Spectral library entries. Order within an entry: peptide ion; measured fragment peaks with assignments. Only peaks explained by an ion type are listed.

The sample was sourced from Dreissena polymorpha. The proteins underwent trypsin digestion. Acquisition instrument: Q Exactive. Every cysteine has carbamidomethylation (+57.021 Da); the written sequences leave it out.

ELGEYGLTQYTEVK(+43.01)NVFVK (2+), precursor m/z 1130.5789
171.113	15	int(LG)
187.071	100	int(GE)
215.139	42	a2+
225.123	31	b2-H2O+
230.114	17	int(TQ)
243.133	20	b2+
246.181	23	y2+
293.113	24	int(EY)
300.155	31	b3+
334.177	15	int(YGL)
350.135	54	int(GEY)
393.250	69	y3+
407.158	28	int(GEYG)
411.187	50	b4-H2O+
429.199	23	b4+
435.224	18	int(YGLT)
492.319	18	y4+
574.255	22	b5-H2O+
606.363	60	y5+
621.284	19	a6+
631.270	53	b6-H2O+
649.278	19	b6+
744.356	23	b7-H2O+
760.429	14	y6-NH3+
762.362	15	b7+
777.465	31	y6+
845.407	25	b8-H2O+
876.530	15	y7+
1005.573	21	y8+
1106.616	47	y9+
1252.655	22	y10-NH3+
1269.681	54	y10+
1380.719	24	y11-NH3+
1397.743	26	y11+
1481.762	24	y12-NH3+
1498.788	52	y12+
Estimated probability: 90%